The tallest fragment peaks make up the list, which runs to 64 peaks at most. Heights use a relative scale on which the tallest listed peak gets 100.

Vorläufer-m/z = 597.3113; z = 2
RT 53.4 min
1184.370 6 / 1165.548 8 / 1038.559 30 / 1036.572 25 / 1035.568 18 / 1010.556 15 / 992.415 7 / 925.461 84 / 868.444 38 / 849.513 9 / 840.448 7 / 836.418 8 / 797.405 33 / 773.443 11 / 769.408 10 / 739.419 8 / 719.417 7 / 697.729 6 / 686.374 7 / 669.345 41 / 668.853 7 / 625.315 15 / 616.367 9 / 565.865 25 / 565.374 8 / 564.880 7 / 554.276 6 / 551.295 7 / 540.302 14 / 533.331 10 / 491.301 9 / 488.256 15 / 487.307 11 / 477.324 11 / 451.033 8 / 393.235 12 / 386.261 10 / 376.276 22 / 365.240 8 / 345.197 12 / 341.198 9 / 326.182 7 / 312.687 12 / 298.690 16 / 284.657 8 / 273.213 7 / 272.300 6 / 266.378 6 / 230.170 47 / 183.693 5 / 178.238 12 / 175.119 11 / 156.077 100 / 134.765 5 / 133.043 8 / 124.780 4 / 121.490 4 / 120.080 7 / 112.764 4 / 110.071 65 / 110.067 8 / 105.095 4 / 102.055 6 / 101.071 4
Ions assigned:
101.071: immonium Q
102.055: immonium E
110.071: immonium H
120.080: immonium F
156.077: y1
230.170: intact tag
326.182: y3
365.240: a1
393.235: b1
540.302: b2
669.345: b3
769.408: a4
797.405: b4
840.448: a5
868.444: b5
925.461: b6
Rank 1: (tmt)-YFEQAGLH
Assignment confidence: 0.99
Mods: a TMT 6/10/11-plex tag on the N-terminus
Calculated monoisotopic mass: 1192.6080 Da
Error: +0.1 ppm
Share of listed intensity explained: 50%
Bonds covered: 7 of 7
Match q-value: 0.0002
Protein: EF-hand domain-containing protein (S100P, A0ABI7YZV3)
Organism: Felis catus
Observed mass: 1192.608 Da

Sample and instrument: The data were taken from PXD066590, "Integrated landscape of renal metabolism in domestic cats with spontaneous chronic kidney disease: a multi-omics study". The sample analysed here came from Felis catus. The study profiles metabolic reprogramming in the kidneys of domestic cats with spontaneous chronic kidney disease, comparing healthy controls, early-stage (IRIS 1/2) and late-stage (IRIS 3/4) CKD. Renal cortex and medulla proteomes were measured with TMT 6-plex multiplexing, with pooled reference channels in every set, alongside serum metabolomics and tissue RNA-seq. Sample details: material: kidney medulla. Digested with trypsin. Acquisition was done on Orbitrap Fusion Lumos.